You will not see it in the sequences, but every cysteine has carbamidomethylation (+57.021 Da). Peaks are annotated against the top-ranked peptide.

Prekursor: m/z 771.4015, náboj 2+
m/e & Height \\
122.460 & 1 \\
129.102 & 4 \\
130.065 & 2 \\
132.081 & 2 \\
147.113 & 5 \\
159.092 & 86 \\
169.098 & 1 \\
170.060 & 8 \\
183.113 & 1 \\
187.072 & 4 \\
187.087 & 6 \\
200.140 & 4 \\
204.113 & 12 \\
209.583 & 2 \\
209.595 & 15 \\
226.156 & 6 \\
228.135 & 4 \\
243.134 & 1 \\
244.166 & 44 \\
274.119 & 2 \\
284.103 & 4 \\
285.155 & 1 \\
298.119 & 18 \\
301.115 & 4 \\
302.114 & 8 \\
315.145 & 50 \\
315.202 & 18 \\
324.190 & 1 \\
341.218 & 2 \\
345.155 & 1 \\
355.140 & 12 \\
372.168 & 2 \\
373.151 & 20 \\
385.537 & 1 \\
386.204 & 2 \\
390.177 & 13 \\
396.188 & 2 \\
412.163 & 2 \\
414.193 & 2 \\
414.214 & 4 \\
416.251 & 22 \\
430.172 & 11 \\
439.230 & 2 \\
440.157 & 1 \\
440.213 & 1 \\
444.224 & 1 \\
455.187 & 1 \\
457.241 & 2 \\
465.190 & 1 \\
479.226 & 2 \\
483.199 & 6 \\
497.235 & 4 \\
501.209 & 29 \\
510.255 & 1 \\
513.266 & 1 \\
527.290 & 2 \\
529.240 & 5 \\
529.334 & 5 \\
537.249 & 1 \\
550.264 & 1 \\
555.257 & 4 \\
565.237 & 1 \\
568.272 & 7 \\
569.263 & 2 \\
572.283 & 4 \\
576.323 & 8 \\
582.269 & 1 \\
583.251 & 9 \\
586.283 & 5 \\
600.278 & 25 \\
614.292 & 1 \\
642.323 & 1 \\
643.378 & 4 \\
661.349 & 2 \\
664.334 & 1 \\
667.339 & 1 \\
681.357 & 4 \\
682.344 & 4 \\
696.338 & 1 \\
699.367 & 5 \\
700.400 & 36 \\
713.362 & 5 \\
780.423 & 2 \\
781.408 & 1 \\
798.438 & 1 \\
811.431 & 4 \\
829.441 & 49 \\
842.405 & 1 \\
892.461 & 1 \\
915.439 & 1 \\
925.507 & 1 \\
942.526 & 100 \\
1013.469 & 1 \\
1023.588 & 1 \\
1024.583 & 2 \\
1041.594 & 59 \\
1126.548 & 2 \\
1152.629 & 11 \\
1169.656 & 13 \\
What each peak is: y1 147.113, y2 244.166, y3 315.202, y4 416.251, y5 529.334, y6 643.378, y7 700.400, y8 829.441, y9 942.526, y10 1041.594, y11 1169.656, b2 187.072, b3 373.151, b4 501.209, b5 600.278, b6 713.362, b7 842.405, b9 1013.469, b10 1126.548, y1-H2O 129.102, y2-H2O 226.156, y8-H2O 811.431, y9-NH3 925.507, y10-H2O 1023.588, y11-NH3 1152.629, y11-H2O++ 576.323, b3-H2O 355.140, b4-H2O 483.199, b5-H2O 582.269, b5-NH3 583.251, b6-NH3 696.338, a3 345.155, a5 572.283, internal-AP 169.098, internal-QV-CO 200.140, internal-QV 228.135, internal-IE 243.134, internal-DW-CO 274.119, internal-GNI 285.155, internal-EGN 301.115, internal-DW 302.114, internal-WQ 315.145, internal-QVI 341.218, internal-GNIT 386.204, internal-WQV 414.214, internal-DWQ 430.172, internal-DWQV 529.240, imm W 159.092, y10-H2O isotope 1024.583
Best candidate: ADWQVIEGNITAPK, probability 0.99
Calculated mass: 1540.7886 Da
Precursor mass error: -0.1 ppm
Share of listed intensity explained: 81%
Bonds covered: 12 of 13
Source protein: Arginine biosynthesis bifunctional protein ArgJ (argJ, P74122)
Taxon: Synechocystis sp.
Observed mass: 1540.788 Da
Residues whose order the peaks leave open: A1-D2

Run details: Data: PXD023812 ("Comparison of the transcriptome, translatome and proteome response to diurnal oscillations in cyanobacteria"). The sample was sourced from Synechocystis sp. PCC 6803 substr. GT-I. Sample details: strain: PCC 6803 substrain GT-I; material: cells; medium: BG-11; setting: turbidostat photobioreactor, artificial day-night light regime, 7% CO2. The digesting enzyme was trypsin. Fragment spectra were generated by HCD and measured on Q Exactive HF.